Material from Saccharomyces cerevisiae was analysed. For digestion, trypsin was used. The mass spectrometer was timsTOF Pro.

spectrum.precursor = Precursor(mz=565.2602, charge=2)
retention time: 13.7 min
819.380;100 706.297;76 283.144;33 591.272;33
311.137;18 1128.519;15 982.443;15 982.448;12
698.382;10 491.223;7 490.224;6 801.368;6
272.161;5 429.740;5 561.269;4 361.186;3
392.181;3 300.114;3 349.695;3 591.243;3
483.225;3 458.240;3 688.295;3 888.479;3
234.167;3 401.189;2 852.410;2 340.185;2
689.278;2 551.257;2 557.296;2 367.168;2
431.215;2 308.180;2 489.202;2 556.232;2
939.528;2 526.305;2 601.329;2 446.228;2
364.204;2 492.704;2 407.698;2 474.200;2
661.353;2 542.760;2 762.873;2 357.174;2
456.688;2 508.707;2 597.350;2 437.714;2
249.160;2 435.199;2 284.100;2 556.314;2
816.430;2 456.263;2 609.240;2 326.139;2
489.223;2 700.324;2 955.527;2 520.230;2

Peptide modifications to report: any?
Nope.

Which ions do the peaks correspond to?
mz,ion
819.380,y7
706.297,y6
283.144,a2
591.272,y5
311.137,b2
982.448,y8
490.224,y4
801.368,y7-H2O
361.186,y3
392.181,YLD internal
688.295,y6-H2O
401.189,y7-H2O++
689.278,y6-NH3

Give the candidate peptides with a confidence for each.
FYLDTEEGR
Posterior probability: 99%

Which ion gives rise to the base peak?
It is y7 at m/z 819.380: the last 7 residues (LDTEEGR), charge 1+.

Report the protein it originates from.
ELMO family protein LMO1 (LMO1, Q07799), residues 578 to 586.

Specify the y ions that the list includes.
y3, y4, y5, y6, y7 and y8.

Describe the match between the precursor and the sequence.
m/z calculated: 565.2617. Resulting error: -2.6 ppm.